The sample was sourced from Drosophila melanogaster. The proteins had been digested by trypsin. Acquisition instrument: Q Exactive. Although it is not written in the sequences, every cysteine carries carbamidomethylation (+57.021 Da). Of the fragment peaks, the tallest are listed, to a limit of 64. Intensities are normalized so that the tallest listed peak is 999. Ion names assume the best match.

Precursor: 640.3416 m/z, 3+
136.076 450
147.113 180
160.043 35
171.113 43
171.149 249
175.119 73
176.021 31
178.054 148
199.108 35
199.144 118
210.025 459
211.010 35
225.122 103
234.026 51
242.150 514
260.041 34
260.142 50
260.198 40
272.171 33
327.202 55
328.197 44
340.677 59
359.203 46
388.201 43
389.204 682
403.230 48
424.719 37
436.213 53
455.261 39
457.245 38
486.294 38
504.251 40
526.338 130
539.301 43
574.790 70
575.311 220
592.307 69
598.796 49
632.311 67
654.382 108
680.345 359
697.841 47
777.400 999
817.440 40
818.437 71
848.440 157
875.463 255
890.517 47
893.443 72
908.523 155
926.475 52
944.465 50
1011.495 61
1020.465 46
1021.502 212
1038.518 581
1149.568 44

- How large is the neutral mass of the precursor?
  Applying (m/z − 1.00728) × 3 yields 1918.003 Da.

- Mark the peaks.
  175.119 [y1] | 272.171 [y2] | 359.203 [y3] | 680.345 [y6] | 340.677 [y6^2] | 777.400 [y7] | 389.204 [y7^2] | 848.440 [y8] | 424.719 [y8^2] | 1011.495 [y9] | 199.144 [b2] | 327.202 [b3] | 526.338 [b5] | 908.523 [b9] | 890.517 [b9-18] | 171.149 [a2] | 171.113 [int. PT-28] | 199.108 [int. PT] | 328.197 [int. QKA] | 136.076 [imm Y]

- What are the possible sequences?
  VVQKAPTPSYAPPSHSPR (confidence 99%)
Probably mixed in: IQYGGSVTAANAK [z=2] - 147.113 [y1] | 242.150 [b2] | 403.230 [y4] | 575.311 [y6] | 818.437 [y9] | 875.463 [y10] | 1038.518 [y11]